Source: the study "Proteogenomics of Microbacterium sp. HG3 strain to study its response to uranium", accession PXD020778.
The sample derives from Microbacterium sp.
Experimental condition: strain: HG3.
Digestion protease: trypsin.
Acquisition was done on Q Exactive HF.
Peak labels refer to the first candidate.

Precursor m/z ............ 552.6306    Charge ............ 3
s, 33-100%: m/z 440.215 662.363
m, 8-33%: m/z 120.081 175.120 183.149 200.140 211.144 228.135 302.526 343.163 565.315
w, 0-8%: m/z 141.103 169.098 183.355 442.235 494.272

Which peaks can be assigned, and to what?
175.120 (y1), 494.272 (y4), 565.315 (y5), 662.363 (y6), 228.135 (b2), 343.163 (b3), 442.235 (b4), 200.140 (a2), 141.103 (internal PA-CO), 169.098 (internal PA), 183.149 (internal PL-CO), 211.144 (internal PL), 440.215 (internal PLND), 120.081 (immonium F)

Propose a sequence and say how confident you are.
NLDVPLNDIPAAFTR
Assignment confidence: very strong, 99%

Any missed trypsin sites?
None present.